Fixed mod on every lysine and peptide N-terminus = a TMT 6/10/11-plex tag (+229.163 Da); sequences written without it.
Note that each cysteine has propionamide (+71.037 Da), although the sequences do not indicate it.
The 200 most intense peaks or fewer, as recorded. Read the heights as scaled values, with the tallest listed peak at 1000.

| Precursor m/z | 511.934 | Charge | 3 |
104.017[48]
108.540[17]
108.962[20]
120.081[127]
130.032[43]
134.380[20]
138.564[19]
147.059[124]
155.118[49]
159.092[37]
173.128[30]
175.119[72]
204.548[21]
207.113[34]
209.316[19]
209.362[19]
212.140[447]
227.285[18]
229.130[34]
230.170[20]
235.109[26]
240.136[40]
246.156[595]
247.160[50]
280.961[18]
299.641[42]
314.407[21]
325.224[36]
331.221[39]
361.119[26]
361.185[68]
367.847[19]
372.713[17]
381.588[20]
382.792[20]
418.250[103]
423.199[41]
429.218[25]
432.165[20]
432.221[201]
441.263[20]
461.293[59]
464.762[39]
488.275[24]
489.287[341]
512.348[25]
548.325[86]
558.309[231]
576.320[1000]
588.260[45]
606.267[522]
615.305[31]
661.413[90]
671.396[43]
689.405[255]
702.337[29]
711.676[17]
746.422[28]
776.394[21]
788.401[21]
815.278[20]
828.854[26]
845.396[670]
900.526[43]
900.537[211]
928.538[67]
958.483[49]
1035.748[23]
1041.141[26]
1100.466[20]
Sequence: TSASIGS[Dehydrated]LCADAR
Chance of being right: 0.90
Modifications: dehydration on S7 | Formula: C60[13C]4H109N18[15N]O22S | Calculated monoisotopic mass: 1532.7820 Da | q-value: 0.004 | Protein's organism: Mus musculus
Fragment annotation:
175.119 y_1
246.156 y_2
361.185 y_3
432.221 y_4
606.267 y_5
845.396 y_8
423.199 y_8++
958.483 y_9
331.221 b_1
418.250 b_2
489.287 b_3
576.320 b_4
689.405 b_5
746.422 b_6
928.538 b_8
229.130 y_2-NH3
588.260 y_5-H2O
558.309 b_4-H2O
671.396 b_5-H2O
461.293 a_3
548.325 a_4
661.413 a_5
900.537 a_8
240.136 internal-IGS[Dehydrated]
361.119 internal-CAD
230.170 intact tag
247.160 y_2 M+1

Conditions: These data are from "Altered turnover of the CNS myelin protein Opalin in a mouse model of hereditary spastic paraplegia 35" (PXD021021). Organism of origin: Mus musculus. Conditions of this sample: material: brain myelin; mixed conditions: wild type and FA2H knockout at 6, 13 and 17 months. Digestion protease: trypsin. Recorded on LTQ Orbitrap Velos. Charge deconvolution was applied to those fragments whose charge was readable.